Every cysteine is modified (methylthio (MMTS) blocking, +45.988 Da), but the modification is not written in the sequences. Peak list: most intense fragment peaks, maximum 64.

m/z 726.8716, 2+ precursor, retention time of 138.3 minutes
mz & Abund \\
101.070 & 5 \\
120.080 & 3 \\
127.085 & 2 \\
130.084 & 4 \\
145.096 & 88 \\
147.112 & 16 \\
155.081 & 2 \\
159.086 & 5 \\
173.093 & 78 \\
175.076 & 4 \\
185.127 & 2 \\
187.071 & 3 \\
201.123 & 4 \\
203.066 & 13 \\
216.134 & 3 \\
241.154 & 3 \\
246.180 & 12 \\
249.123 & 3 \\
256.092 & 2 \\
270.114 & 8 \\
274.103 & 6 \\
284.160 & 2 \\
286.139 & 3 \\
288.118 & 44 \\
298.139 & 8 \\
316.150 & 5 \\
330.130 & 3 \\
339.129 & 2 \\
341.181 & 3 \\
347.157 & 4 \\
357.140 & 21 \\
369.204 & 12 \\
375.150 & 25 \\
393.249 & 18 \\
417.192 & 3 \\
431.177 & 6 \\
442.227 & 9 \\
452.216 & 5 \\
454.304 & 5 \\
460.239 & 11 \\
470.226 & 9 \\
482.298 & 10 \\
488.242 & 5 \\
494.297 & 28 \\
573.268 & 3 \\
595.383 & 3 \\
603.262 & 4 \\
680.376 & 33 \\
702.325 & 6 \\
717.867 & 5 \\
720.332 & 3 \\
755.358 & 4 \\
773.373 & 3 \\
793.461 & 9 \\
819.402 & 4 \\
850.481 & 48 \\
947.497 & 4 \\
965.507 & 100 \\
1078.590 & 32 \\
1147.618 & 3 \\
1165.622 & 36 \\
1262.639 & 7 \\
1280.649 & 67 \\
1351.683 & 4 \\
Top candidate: TADSLDGLWTFVK
Posterior probability: 99%
PTMs: none
Precursor mass error: -0.7 ppm
Matched intensity: 86%
Cleavages seen: 12 of 12
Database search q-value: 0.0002
Source protein: Beta-glucuronidase (HPBE_LOCUS13996, A0A183FZ52)
Location: 28-40
Residues whose order the peaks leave open: none
What each peak is: {"y1": 147.112, "y2": 246.180, "y3": 393.249, "y4": 494.297, "y5": 680.376, "y6": 793.461, "y7": 850.481, "y8": 965.507, "y9": 1078.590, "y10": 1165.622, "y11": 1280.649, "y12": 1351.683, "b2": 173.093, "b3": 288.118, "b4": 375.150, "b6": 603.262, "b8": 773.373, "y1-NH3": 130.084, "y8-H2O": 947.497, "y10-H2O": 1147.618, "y11-H2O": 1262.639, "b2-H2O": 155.081, "b4-H2O": 357.140, "b5-H2O": 470.226, "b8-H2O": 755.358, "a2": 145.096, "a4": 347.157, "precursor-H2O^2": 717.867, "int. AD": 187.071, "int. SL": 201.123, "int. DS": 203.066, "int. TF": 249.123, "int. ADS-H2O": 256.092, "int. ADS": 274.103, "int. LDG": 286.139, "int. DSL-H2O": 298.139, "int. DSL": 316.150, "int. DSLD": 431.177, "imm F": 120.080}

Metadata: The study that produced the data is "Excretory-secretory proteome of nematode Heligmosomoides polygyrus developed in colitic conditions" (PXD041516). Biological source: Heligmosomoides polygyrus bakeri. Experimental condition: material: excretory-secretory products; time: L4 stage (6 days post infection). The proteins were cleaved with trypsin. Which instrument? LTQ Orbitrap Elite.